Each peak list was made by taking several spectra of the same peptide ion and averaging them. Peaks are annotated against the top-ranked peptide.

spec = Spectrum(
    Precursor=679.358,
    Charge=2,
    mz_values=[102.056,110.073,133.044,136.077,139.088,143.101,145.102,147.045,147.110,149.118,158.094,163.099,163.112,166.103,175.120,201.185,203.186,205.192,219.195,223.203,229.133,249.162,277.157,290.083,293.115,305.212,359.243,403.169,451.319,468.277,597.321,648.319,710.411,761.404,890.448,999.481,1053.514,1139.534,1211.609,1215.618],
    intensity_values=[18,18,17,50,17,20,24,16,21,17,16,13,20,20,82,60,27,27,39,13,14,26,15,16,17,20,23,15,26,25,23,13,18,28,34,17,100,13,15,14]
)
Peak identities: y1 = 175.120, y3 = 359.243, y5 = 648.319, y6 = 761.404, y7 = 890.448, b1 = 468.277, b2 = 597.321, b3 = 710.411, b5 = 999.481, y1-NH3 = 158.094, y2-NH3 = 229.133, ELC[Carbamidomethyl] internal = 403.169, E immonium = 102.056, C(cam) immonium = 133.044, Y immonium = 136.077, intact tag = 305.212
Peptide matches:
1. [iTRAQ8plex]-YELC[Carbamidomethyl]EIAR 99%
Share of listed intensity explained: 41%
Bond coverage: 5 of 7
Taxon: Escherichia coli

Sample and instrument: The biological material was derived from Escherichia coli. Dissociation method: HCD.